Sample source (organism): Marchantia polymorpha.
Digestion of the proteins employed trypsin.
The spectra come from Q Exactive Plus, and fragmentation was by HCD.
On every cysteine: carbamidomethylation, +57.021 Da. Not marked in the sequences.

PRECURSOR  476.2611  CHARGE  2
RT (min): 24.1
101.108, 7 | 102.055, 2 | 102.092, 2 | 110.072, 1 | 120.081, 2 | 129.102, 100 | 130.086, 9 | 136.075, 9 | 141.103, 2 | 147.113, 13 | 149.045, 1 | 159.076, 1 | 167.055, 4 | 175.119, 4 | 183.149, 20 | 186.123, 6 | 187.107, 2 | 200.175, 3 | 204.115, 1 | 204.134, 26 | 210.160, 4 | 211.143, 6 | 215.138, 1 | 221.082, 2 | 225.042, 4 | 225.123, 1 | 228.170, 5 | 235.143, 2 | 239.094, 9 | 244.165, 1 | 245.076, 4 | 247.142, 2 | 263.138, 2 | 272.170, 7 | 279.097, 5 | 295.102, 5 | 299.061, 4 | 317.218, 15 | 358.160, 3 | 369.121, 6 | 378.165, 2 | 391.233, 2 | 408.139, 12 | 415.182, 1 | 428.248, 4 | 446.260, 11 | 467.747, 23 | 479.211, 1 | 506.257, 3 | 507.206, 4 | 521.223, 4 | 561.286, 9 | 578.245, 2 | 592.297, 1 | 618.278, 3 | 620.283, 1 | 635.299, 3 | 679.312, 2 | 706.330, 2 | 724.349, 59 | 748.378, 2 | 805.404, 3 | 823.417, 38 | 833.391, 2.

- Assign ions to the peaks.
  {"129.102": "y1-H2O", "724.349": "y6", "823.417": "y7", "204.134": "y2", "467.747": "p-NH3(2+)", "317.218": "y3", "147.113": "y1", "408.139": "int(YDE)", "446.260": "y4", "561.286": "y5", "136.075": "imm. Y", "130.086": "y1-NH3", "101.108": "a1", "211.143": "b2-NH3", "186.123": "y2-H2O", "279.097": "int(YD)", "228.170": "b2", "521.223": "int(YDEL)", "428.248": "y4-H2O", "507.206": "int(VYDE)", "210.160": "b2-H2O", "245.076": "int(DE)", "805.404": "b7", "618.278": "b5-NH3", "200.175": "a2", "506.257": "b4", "358.160": "int(DEL)", "635.299": "b5", "187.107": "y2-NH3", "378.165": "int(VYD)", "235.143": "int(VY-CO)", "263.138": "int(VY)", "102.055": "imm. E", "391.233": "b3", "415.182": "int(DELG)"}

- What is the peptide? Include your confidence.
  KVYDELGK
How sure: 0.99
Other possibilities: none

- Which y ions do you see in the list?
  y1, y2, y3, y4, y5, y6 and y7.

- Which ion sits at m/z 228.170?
  mz=228.170; ion=b2; description=the first 2 residues (KV), charge 1+

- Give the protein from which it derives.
  Signal recognition particle subunit SRP68 (Mp_1g14730, A0AAF6AQ81), residues 176 to 183 (other genes whose proteins hold it: 1).